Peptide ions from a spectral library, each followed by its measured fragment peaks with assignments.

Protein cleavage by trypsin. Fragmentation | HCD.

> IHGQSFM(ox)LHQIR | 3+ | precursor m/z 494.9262
102.055 18
110.070 43 Imm-H
120.081 15 Imm-F
122.756 13
129.101 44
132.101 17
136.075 44
141.066 13
147.112 32
166.060 54
175.119 25 y1
178.256 39
185.164 33
197.127 21
199.180 51
201.121 15
207.112 43
213.163 15
223.148 22
233.094 19
234.125 27
251.150 73 b2
277.169 29 y4²⁺
319.561 18
365.195 15
372.205 17
381.214 21
395.902 17
416.263 29 y3
432.222 29
435.898 51
436.233 56 b4
450.232 43
451.242 23
457.233 100 y11³⁺
462.248 20
505.278 27
539.289 41
553.323 46 y4
580.309 20
584.823 27
585.311 21
615.331 25
616.812 30 y10²⁺
666.410 36 y5
684.424 24
743.378 26
744.374 34
755.451 27
761.382 45
775.418 63
817.339 27
874.509 38
Conf.: 0.99

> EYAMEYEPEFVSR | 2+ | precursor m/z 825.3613
110.071 11
120.080 12 Imm-F
128.218 13
129.102 18
138.586 12
151.896 12
158.093 28 y1-NH3
163.739 12
175.118 28 y1
178.262 31
186.085 56
200.102 44
201.123 58
213.164 14
229.118 29
240.130 20
243.138 23
254.150 15
262.151 18 y2
265.121 28 a2
272.174 27
282.143 36
293.108 32 b2
299.170 75
305.180 23
364.148 28 b3
402.254 19
410.212 23
428.217 77
477.274 54
524.264 21
539.315 25
541.289 20
606.321 21
619.300 31
667.380 58
670.340 25
732.330 27
733.385 22
734.384 76 y6
738.404 75
756.376 29
782.350 21
807.401 40
816.937 23
817.393 40
863.439 33 y7
866.442 91
874.880 70
931.422 50
979.542 65
986.435 28
1026.483 63 y8
1065.663 38
1108.573 100
1109.592 69
1115.496 21
1155.536 44 y9
1172.510 78
1221.676 67
1286.540 30
1335.603 47
1336.564 28
1350.719 46
Conf.: 0.99

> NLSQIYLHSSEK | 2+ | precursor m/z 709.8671
122.545 7
129.101 12 y1-H2O
136.074 20 Imm-Y
147.112 16 y1
172.459 10
178.247 23
186.086 21
200.137 100 a2
216.095 24
228.133 61 b2
231.114 13
298.136 12 b3-NH3
333.212 30
363.187 11 y3
408.191 10
425.215 13 b4-H2O
443.231 14 b4
447.189 32
450.219 23 y4
462.256 14
465.191 22
528.245 13
536.272 15
546.256 23
587.281 31 y5
596.306 30 y10²⁺
692.355 39
700.367 31 y6
701.360 23 prec-NH3²⁺
863.421 60 y7
872.967 21
873.448 26
922.541 23
923.013 26
976.498 47 y8
977.514 27
1104.578 22 y9
1107.517 17
1191.601 88 y10
Conf.: 0.99

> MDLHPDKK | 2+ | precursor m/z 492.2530
84.081 23 Imm-K-NH3
86.096 19 Imm-L/I
102.054 11
104.052 18 Imm-M
110.070 38 Imm-H
112.086 14
116.641 12
129.102 100 y1-H2O
130.085 34 y1-NH3
136.511 13
140.847 12
147.112 61 y1
150.236 11
158.092 15
173.128 43
175.118 39
178.250 24
219.378 16
231.125 17
234.144 31
247.074 22 b2
251.150 16
255.144 17
275.208 32 y2
341.180 19 internal-PDK
369.218 16 y6²⁺
421.995 13
428.232 91
469.217 19
474.220 13
483.766 38
487.287 51 y4
497.216 20 b4
522.055 14
622.326 18
709.316 15
718.393 26
852.455 22 y7
855.448 42
929.767 16
Conf.: 0.98

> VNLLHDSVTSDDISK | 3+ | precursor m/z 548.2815
110.071 19 Imm-H
120.079 16
129.101 56 y1-H2O
142.996 16
147.113 14 y1
159.076 22
169.101 16
173.126 16
175.116 22
178.240 17
178.269 30
185.170 13
187.106 68
197.090 19 b2-NH3
214.118 45 b2
226.117 69
234.142 44 y2
243.142 66
252.948 16
253.094 17
273.118 34
275.206 36
383.191 18 y7²⁺
384.189 29
389.251 29
401.215 36
425.745 22
505.219 35
529.307 28
530.296 41
536.241 26
570.311 22
571.316 60
577.278 20 y5
593.314 19
602.277 52 y11²⁺
649.368 23
649.841 47
659.309 24
664.314 64 y6
699.403 32
705.370 39
705.863 19
706.338 20
713.897 29
715.359 36 y13²⁺
765.360 100 y7
766.376 42
772.376 43 y14²⁺
772.889 33
779.414 30 b7
1066.495 30 y10
1067.477 25
Conf.: 0.99

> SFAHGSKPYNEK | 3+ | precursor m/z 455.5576
94.286 6
110.071 22 Imm-H
120.081 15 Imm-F
129.102 61 y1-H2O
130.086 27 y1-NH3
136.075 17 Imm-Y
147.112 31 y1
148.340 22
148.349 48
148.362 53
148.372 31
158.092 10
159.076 11
174.058 13
175.118 35
178.257 14
181.109 9
192.076 11
199.070 13
201.123 12
207.112 100 a2
209.103 32
213.085 11
215.139 12
219.112 11
224.040 28
227.103 15
231.044 23
235.107 33 b2
244.165 28
258.143 12 y2-H2O
261.122 11
279.083 45
307.308 11
319.062 50
325.661 27 y5²⁺
327.204 16
426.884 13
438.269 43
448.258 11
493.854 12
530.264 35 y9²⁺
548.266 12
553.260 20 y4
565.784 26 y10²⁺
650.315 49 y5
753.315 15
823.573 13
922.460 20 y8
Conf.: 0.99